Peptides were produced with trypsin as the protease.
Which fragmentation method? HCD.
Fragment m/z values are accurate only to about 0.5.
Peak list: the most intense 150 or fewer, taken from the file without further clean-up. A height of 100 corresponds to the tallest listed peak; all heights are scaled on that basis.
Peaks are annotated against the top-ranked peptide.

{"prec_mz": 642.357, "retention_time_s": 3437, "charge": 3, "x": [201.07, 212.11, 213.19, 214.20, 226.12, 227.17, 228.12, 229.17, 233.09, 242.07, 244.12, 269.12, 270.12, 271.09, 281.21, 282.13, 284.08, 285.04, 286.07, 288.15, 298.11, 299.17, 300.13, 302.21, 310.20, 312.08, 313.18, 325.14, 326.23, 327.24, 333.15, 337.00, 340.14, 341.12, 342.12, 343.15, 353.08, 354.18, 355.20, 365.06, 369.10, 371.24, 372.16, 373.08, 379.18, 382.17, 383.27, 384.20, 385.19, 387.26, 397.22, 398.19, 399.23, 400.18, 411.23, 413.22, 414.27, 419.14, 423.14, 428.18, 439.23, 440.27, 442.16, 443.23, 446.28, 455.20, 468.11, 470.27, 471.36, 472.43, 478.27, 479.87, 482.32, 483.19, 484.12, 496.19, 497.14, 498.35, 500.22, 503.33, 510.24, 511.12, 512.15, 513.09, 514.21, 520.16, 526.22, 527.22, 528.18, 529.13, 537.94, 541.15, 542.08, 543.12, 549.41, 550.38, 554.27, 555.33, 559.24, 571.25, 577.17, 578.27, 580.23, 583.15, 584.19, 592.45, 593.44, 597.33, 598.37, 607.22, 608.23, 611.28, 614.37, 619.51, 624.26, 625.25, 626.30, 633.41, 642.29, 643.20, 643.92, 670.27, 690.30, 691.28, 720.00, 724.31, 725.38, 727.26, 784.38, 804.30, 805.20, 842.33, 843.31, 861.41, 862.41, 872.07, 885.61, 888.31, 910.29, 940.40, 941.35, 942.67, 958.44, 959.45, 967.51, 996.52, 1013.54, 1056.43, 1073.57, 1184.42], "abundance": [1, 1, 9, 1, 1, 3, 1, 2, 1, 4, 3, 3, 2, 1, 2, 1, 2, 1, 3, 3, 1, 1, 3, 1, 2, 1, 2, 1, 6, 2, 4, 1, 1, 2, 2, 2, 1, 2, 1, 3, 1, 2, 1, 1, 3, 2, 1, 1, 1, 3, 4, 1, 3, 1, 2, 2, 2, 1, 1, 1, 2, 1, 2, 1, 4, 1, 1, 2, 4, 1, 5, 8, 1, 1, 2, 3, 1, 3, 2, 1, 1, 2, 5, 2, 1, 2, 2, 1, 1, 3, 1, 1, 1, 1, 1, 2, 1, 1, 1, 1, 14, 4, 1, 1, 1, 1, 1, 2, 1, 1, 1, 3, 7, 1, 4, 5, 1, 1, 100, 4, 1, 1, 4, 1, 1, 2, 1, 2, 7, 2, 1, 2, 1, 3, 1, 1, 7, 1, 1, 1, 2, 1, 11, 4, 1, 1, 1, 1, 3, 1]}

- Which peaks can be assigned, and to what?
  288.15 y2 +IR; 419.14 y3 +M; 520.16 y4 +T; 577.17 y5 +G; 690.30 y6 +L; 804.30 y7 +N; 861.41 y8 +G; 958.44 y9 +P; 479.87 y9++; 1073.57 y10 +D; 213.19 b2 +VL; 326.23 b3 +L; 439.23 b4 +I; 554.27 b5 +D; 625.25 b6 +A; 724.31 b7 +V; 967.51 b9 +QD; 484.12 b9++; 559.24 y5-H2O; 298.11 a3; 578.27 y5 13C; 626.30 b6 13C; 691.28 y6 13C; 725.38 b7 13C; 805.20 y7 13C; 862.41 y8 13C; 959.45 y9 13C

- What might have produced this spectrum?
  {"VLLIDAVQDPGNLGTMIR": "99%"}

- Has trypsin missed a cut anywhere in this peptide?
  None present.

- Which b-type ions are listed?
  b2, b3, b4, b5, b6, b7 and b9.

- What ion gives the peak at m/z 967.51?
  Peak at m/z 967.51, assigned b9: the first 9 residues (VLLIDAVQD), charge 1+.

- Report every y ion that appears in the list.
  y2, y3, y4, y5, y6, y7, y8, y9 and y10.